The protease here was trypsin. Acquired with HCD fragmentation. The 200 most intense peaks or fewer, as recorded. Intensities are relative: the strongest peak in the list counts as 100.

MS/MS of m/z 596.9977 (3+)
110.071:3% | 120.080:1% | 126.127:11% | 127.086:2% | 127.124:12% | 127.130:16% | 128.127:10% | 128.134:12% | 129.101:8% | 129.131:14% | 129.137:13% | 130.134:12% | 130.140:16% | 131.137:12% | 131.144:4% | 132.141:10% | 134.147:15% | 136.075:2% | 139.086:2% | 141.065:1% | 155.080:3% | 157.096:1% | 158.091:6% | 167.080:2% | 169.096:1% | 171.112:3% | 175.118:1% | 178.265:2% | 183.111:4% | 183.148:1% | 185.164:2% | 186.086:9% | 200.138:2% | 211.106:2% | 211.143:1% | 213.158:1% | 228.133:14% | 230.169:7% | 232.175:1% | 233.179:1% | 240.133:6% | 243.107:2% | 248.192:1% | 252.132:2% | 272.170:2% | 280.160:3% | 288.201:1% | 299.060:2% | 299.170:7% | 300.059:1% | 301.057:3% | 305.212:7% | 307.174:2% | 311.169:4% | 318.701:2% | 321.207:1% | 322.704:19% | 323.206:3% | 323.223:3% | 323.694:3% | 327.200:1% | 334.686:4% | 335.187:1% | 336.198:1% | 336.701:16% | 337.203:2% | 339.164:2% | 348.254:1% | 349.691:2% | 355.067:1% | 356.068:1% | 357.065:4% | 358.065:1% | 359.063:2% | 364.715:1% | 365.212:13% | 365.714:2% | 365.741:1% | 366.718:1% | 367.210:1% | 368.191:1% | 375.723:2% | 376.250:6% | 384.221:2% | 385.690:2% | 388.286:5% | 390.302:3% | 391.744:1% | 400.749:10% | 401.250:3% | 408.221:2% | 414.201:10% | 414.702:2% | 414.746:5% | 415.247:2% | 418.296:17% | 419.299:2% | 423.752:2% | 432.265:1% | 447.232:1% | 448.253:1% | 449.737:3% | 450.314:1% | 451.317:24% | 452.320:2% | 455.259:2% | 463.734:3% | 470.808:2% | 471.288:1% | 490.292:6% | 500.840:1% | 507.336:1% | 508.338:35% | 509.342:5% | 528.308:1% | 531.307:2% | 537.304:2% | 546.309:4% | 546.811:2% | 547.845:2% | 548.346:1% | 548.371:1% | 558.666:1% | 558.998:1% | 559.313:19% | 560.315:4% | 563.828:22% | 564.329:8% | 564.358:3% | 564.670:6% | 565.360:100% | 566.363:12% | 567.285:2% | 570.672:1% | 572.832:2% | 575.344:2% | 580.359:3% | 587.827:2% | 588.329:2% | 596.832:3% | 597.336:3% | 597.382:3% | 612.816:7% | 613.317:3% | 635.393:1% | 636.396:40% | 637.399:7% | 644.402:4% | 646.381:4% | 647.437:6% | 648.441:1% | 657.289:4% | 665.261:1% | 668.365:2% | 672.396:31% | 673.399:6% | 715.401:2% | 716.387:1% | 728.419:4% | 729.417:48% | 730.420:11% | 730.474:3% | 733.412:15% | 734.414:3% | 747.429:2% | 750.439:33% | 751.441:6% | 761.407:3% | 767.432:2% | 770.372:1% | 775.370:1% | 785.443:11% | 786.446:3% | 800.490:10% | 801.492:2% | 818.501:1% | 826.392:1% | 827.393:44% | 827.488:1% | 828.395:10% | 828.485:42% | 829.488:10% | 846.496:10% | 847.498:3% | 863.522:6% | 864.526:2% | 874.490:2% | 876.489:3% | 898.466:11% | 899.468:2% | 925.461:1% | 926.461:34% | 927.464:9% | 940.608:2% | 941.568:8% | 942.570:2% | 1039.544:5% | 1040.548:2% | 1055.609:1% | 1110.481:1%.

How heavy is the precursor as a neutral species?
Neutral mass: 1787.971 Da; formula: (m/z − 1.00728) × 3.

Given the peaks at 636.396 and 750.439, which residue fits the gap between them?
Subtraction gives 114.043, which matches the residue mass of asparagine (N) (114.043).

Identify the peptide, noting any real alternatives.
1) [TMTpro]-ANS[Phospho]LGVLNAGGK[TMTpro] (99%)

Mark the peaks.
451.317 [y1], 508.338 [y2], 565.360 [y3], 636.396 [y4], 318.701 [y4^2], 750.439 [y5], 375.723 [y5^2], 863.522 [y6], 432.265 [y6^2], 376.250 [b1], 490.292 [b2], 657.289 [b3], 770.372 [b4], 827.393 [b5], 926.461 [b6], 1039.544 [b7], 733.412 [y5-NH3], 367.210 [y5-NH3^2], 846.496 [y6-NH3], 423.752 [y6-NH3^2], 559.313 [b3-H3PO4], 672.396 [b4-H3PO4], 729.417 [b5-H3PO4], 828.485 [b6-H3PO4], 941.568 [b7-H3PO4], 1055.609 [b8-H3PO4], 348.254 [a1], 898.466 [a6], 129.101 [int. GV-CO], 157.096 [int. GV], 158.091 [int. NA-CO], 171.112 [int. LG], 185.164 [int. VL-CO], 186.086 [int. NA], 200.138 [int. LN-CO], 213.158 [int. VL], 228.133 [int. LN], 243.107 [int. NAG], 299.170 [int. LNA], 327.200 [int. VLN], 384.221 [int. GVLN], 305.212 [whole tag], 126.127 [reporter ion], 127.124 [reporter ion], 127.130 [reporter ion], 128.127 [reporter ion], 128.134 [reporter ion], 129.131 [reporter ion], 129.137 [reporter ion], 130.134 [reporter ion], 130.140 [reporter ion], 131.137 [reporter ion], 131.144 [reporter ion], 132.141 [reporter ion], 134.147 [reporter ion], 452.320 [y1+i], 509.342 [y2+i], 560.315 [b3-H3PO4+i], 566.363 [y3+i], 637.399 [y4+i], 673.399 [b4-H3PO4+i], 730.420 [b5-H3PO4+i], 734.414 [y5-NH3+i], 751.441 [y5+i], 828.395 [b5+i], 829.488 [b6-H3PO4+i], 847.498 [y6-NH3+i], 864.526 [y6+i], 899.468 [a6+i], 927.464 [b6+i], 942.570 [b7-H3PO4+i], 1040.548 [b7+i]

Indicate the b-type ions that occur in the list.
b1, b2, b3, b4, b5, b6 and b7.

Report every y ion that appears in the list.
y1, y2, y3, y4, y5 and y6.

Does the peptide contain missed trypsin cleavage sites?
None.